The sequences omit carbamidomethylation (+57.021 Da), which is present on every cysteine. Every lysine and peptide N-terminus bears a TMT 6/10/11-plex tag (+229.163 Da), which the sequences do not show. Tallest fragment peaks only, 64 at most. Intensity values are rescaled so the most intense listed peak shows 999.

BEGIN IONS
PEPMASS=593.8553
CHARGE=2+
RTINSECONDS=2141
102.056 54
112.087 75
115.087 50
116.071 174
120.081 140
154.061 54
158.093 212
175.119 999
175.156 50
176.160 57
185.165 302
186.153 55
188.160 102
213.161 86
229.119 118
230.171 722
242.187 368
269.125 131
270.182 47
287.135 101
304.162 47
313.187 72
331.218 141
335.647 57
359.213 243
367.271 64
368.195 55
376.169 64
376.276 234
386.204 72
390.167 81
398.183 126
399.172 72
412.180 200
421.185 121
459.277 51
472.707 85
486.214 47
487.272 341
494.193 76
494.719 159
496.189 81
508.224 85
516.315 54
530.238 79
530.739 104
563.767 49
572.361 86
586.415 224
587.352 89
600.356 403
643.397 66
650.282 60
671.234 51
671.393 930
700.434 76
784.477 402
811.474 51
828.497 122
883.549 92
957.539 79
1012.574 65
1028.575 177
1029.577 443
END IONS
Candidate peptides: {"EQLAIVER": "secure"}
Mods: only the fixed ones
Elemental formula: C49[13C]4H92N13[15N]O16
Calculated mass: 1185.6920 Da
Precursor error: +3.4 ppm
Share of listed intensity explained: 59%
Backbone bonds with an ion: 7 of 7
Observed mass: 1185.696 Da
Ions assigned: Imm-E = 102.06 | Imm-R-NH3 = 112.09 | y1-NH3 = 158.09 | y1 = 175.12 | internal IV-CO = 185.17 | internal IV = 213.16 | internal VE = 229.12 | cleaved tag = 230.17 | y2-NH3 = 287.14 | y2 = 304.16 | internal QLA = 313.19 | a1 = 331.22 | b1 = 359.21 | y3-NH3 = 386.20 | a2 = 459.28 | b2 = 487.27 | y4 = 516.32 | a3 = 572.36 | y5 = 587.35 | b3 = 600.36 | a4 = 643.40 | b4 = 671.39 | y6 = 700.43 | b5 = 784.48 | y7-NH3 = 811.47 | y7 = 828.50 | b6 = 883.55

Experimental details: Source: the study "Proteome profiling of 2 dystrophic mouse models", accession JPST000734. The sample analysed here came from Mus musculus. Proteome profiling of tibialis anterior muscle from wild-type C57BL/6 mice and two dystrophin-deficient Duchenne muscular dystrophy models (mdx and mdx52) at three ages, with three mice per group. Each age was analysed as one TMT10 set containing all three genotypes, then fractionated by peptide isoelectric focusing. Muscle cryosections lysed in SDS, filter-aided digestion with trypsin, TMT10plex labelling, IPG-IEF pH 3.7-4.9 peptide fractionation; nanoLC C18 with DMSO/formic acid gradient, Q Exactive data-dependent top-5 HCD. Conditions of this sample: strain: C57BL/6 background; material: tibialis anterior muscle; health: mixed: healthy and Duchenne muscular dystrophy models; multiplexed genotypes: wild type, mdx, mdx52 (3 mice each); fraction: IEF fraction 48. Digestion of the proteins employed trypsin. Instrument and fragmentation method: Q Exactive, HCD.